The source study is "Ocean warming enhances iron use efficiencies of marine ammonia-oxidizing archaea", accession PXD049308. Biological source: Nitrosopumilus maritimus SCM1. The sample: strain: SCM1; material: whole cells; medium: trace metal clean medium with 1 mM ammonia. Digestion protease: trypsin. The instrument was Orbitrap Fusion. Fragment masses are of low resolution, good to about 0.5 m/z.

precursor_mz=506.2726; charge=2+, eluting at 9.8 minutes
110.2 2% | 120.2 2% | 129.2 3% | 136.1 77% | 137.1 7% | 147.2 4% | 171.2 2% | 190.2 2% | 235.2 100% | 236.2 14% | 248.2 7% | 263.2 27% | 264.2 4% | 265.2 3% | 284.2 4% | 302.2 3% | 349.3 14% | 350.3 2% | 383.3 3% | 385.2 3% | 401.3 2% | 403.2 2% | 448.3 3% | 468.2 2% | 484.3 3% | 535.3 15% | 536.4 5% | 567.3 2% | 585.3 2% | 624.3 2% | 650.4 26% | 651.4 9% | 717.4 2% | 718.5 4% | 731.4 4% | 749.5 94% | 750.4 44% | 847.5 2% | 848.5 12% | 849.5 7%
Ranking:
* YVVDSVTTK - almost certain
Modified residues: none; Chemical formula: C45H74N10O16; Calculated monoisotopic mass: 1010.5284 Da; Bond coverage: 8 of 8; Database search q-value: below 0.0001; Source protein: Fructose-1,6-bisphosphate aldolase/phosphatase (fbp, A9A3J9); Order not shown by the fragments: none
Assignments:
mz,ion
147.2,y(1)
248.2,y(2)
349.3,y(3)
448.3,y(4)
535.3,y(5)
650.4,y(6)
749.5,y(7)
848.5,y(8)
263.2,b(2)
129.2,y(1)-H2O
731.4,y(7)-H2O
847.5,b(8)-H2O
235.2,a(2)
350.3,y(3) M+1
651.4,y(6) M+1
750.4,y(7) M+1
849.5,y(8) M+1